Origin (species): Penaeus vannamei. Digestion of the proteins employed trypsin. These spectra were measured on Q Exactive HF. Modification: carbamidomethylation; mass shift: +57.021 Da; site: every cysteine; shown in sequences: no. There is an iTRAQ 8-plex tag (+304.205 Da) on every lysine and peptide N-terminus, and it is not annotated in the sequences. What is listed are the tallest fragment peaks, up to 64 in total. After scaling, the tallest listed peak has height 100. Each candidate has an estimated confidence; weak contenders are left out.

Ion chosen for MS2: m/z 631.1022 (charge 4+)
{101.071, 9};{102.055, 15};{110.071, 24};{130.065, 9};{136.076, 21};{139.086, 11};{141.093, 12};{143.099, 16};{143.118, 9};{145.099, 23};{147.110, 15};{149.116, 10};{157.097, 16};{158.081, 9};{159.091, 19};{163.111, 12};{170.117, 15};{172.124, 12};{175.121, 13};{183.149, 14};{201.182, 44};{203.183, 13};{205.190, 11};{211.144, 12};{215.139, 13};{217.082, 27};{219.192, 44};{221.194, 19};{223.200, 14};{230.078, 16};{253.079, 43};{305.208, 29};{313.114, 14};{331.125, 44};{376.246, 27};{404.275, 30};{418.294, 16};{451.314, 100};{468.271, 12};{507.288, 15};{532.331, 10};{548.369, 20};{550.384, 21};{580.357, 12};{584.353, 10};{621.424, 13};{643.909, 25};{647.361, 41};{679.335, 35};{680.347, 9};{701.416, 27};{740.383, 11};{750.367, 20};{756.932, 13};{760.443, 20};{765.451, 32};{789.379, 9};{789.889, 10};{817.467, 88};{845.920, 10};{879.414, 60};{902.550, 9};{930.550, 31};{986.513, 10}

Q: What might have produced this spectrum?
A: {"AMGDAEIQDGERLPLAVK": "confident"}

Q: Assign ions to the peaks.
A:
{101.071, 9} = Imm-Q;{102.055, 15} = Imm-E;{110.071, 24} = ?;{130.065, 9} = ?;{136.076, 21} = ?;{139.086, 11} = ?;{141.093, 12} = ?;{143.099, 16} = ?;{143.118, 9} = ?;{145.099, 23} = ?;{147.110, 15} = ?;{149.116, 10} = ?;{157.097, 16} = ?;{158.081, 9} = ?;{159.091, 19} = ?;{163.111, 12} = ?;{170.117, 15} = ?;{172.124, 12} = ?;{175.121, 13} = ?;{183.149, 14} = ?;{201.182, 44} = ?;{203.183, 13} = ?;{205.190, 11} = ?;{211.144, 12} = ?;{215.139, 13} = ?;{217.082, 27} = ?;{219.192, 44} = ?;{221.194, 19} = ?;{223.200, 14} = ?;{230.078, 16} = ?;{253.079, 43} = ?;{305.208, 29} = ?;{313.114, 14} = ?;{331.125, 44} = ?;{376.246, 27} = b1;{404.275, 30} = ?;{418.294, 16} = ?;{451.314, 100} = y1;{468.271, 12} = ?;{507.288, 15} = b2;{532.331, 10} = ?;{548.369, 20} = ?;{550.384, 21} = y2;{580.357, 12} = ?;{584.353, 10} = ?;{621.424, 13} = y3;{643.909, 25} = y9 2+;{647.361, 41} = ?;{679.335, 35} = b4;{680.347, 9} = ?;{701.416, 27} = y10 2+;{740.383, 11} = ?;{750.367, 20} = b5;{756.932, 13} = y11-NH3 2+;{760.443, 20} = ?;{765.451, 32} = y11 2+;{789.379, 9} = b12 2+;{789.889, 10} = ?;{817.467, 88} = ?;{845.920, 10} = b13 2+;{879.414, 60} = b6;{902.550, 9} = ?;{930.550, 31} = ?;{986.513, 10} = b16 2+

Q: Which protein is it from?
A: Coatomer subunit beta' (C7M84_003845, A0A423TM28), residues 329 to 346; the same sequence is also encoded elsewhere (other genes: 1).